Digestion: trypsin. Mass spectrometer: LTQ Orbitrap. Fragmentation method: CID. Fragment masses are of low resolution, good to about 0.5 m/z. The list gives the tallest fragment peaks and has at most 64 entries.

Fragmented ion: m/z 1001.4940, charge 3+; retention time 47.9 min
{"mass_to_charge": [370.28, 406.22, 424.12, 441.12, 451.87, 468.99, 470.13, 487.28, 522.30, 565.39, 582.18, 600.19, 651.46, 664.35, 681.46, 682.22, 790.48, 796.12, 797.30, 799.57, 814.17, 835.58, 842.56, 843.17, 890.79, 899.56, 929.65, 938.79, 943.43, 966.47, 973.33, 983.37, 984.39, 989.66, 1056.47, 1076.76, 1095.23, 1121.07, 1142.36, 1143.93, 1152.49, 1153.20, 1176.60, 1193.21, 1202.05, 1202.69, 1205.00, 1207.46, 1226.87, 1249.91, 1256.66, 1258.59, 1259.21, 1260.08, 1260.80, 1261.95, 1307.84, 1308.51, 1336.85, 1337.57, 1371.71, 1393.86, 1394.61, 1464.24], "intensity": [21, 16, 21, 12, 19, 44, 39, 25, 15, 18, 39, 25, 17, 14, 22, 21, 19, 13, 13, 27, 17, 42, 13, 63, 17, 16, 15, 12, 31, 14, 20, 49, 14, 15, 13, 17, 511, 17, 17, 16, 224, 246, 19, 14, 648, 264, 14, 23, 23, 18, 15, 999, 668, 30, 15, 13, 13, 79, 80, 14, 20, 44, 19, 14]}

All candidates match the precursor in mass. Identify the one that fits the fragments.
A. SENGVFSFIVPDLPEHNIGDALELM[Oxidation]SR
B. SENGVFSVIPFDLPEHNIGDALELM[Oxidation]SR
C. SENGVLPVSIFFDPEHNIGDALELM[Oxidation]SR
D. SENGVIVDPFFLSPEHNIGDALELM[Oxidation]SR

D, sequence SENGVIVDPFFLSPEHNIGDALELM[Oxidation]SR. A count of matched b and y ions gives 11 for A, 11 for B, 16 for C and 19 for D.

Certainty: secure, 99%
Labelled peaks: y7 = 835.58 | y12 = 1371.71 | y14^2 = 799.57 | y15^2 = 843.17 | y17^2 = 973.33 | y19^2 = 1095.23 | y20^2 = 1152.49 | y21^2 = 1202.05 | y22^2 = 1258.59 | y23^2 = 1308.51 | y24^2 = 1336.85 | y25^2 = 1393.86 | b5 = 487.28 | b4-H2O = 370.28 | b7-H2O = 681.46